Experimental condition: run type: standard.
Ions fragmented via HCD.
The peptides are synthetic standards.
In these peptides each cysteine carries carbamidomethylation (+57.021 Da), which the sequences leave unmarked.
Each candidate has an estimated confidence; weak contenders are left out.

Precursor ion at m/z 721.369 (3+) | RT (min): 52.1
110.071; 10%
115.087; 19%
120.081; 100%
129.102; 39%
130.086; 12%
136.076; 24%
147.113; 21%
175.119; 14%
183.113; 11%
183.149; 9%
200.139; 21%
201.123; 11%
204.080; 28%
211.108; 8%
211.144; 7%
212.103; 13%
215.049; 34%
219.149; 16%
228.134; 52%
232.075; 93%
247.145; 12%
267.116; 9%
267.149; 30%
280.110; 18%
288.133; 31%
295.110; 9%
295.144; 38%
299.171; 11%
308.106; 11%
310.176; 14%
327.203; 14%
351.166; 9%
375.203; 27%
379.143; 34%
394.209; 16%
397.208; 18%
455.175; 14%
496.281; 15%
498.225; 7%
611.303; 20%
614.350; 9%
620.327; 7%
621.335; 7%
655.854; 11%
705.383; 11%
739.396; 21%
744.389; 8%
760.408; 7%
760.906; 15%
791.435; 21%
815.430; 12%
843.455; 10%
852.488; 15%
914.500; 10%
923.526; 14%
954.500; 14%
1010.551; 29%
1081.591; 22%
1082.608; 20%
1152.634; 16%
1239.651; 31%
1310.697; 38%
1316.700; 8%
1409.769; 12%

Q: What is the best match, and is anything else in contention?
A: ACFFVQVASAASALKDVSYK, 0.99

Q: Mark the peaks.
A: 120.081: Imm-F, 232.075: b2, 228.134: internal VQ, 129.102: y1-H2O, 295.144: internal FF, 1310.697: y13, 379.143: b3, 1239.651: y12, 267.149: internal FF-CO, 1010.551: y9, 204.080: a2, 375.203: internal FVQ, 136.076: Imm-Y, 1081.591: y10, 200.139: internal VQ-CO, 739.396: y6, 147.113: y1, 611.303: y5, 280.110: internal CF-CO, 397.208: y3, 394.209: internal FFV, 1152.634: y11, 219.149: internal FV-CO, 496.281: y4, 852.488: y7, 760.906: y15-NH3 2+, 310.176: y2, 923.526: y8, 327.203: internal VQV, 455.175: internal CFF, 130.086: y1-NH3, 247.145: internal FV, 1409.769: y14, 655.854: y13 2+, 299.171: internal QVA, 705.383: y14 2+, 308.106: internal CF, 620.327: y12 2+, 760.408: y15-H2O 2+

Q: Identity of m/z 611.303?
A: mz=611.303; ion=y5; description=the last 5 residues (DVSYK), charge 1+

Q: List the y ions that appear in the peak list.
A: y1, y2, y3, y4, y5, y6, y7, y8, y9, y10, y11, y12, y13 and y14.